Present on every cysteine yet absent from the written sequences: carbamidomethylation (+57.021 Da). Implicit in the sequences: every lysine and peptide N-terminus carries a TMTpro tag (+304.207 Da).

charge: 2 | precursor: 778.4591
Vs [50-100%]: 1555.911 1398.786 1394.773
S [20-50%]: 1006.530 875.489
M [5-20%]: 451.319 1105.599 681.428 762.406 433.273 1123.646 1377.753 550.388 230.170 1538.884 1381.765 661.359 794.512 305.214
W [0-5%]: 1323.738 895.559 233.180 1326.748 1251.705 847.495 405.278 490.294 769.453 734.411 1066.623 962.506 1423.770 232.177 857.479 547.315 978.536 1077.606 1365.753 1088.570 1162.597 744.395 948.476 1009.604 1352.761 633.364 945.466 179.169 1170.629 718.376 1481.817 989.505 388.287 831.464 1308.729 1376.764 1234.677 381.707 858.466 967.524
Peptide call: QGGNTLMVK (confident, 99%)
Molecular formula: C55[13C]14H120N14[15N]4O19S
Error: -0.8 ppm
Explained intensity: 60%
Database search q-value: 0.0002
Stretches of unproven order: none
Peak annotations:
y1 +K 451.319
y2 +V 550.388
y3 +M 681.428
y4 +L 794.512
y5 +T 895.559
y6 +N 1009.604
y7 +G 1066.623
y8 +G 1123.646
b1 +Q 433.273
b2 +G 490.294
b3 +G 547.315
b4 +N 661.359
b5 +T 762.406
b6 +L 875.489
b7 +M 1006.530
b8 +V 1105.599
b5-H2O 744.395
b6-H2O 857.479
b6-NH3 858.466
b7-NH3 989.505
b8-NH3 1088.570
a1 405.278
a4 633.364
a5 734.411
a6 847.495
a7 978.536
a8 1077.606
prec-H2O++ 769.453
prec 1555.911
tag ion 305.214

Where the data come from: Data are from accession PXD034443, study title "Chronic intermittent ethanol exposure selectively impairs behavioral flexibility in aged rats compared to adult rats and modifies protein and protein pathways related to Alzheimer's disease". This sample is of Rattus norvegicus origin. Proteolytic enzyme: trypsin. Measurements were performed with Q Exactive HF as the instrument.